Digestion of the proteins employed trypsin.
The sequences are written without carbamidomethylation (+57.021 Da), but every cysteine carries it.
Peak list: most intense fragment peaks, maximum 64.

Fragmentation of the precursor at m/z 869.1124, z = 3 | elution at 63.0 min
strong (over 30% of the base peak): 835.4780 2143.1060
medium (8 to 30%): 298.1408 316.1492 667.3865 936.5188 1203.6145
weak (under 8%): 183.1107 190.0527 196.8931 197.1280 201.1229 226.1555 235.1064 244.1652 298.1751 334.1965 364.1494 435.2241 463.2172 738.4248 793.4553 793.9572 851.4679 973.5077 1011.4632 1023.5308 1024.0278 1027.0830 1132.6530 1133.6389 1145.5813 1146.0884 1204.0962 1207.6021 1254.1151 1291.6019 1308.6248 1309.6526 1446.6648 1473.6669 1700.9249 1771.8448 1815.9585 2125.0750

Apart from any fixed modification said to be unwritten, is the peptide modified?
No, none to report.

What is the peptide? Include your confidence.
1. VTDFPTEDDRPSLPVTPAPIQGPR - 0.99

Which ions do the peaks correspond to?
667.3865	y6
334.1965	y6++
738.4248	y7
835.4780	y8
936.5188	y9
1132.6530	y11
793.4553	y15++
1700.9249	y16
1815.9585	y17
1023.5308	y19++
2143.1060	y20
1145.5813	y21++
201.1229	b2
316.1492	b3
463.2172	b4
1473.6669	b13
2125.0750	y20-H2O
183.1107	b2-H2O
298.1408	b3-H2O
1207.6021	b23-NH3++
435.2241	a4
197.1280	int. PV
298.1751	int. PSL
364.1494	int. TDF

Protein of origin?
glycogenin glucosyltransferase (SMACR_06637, A0A8S8ZK61), residues 481 to 504.

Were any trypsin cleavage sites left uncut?
Zero.

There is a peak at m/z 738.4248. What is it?
The ion y7 gives the peak at m/z 738.4248; it corresponds to the last 7 residues (APIQGPR), charge 1+.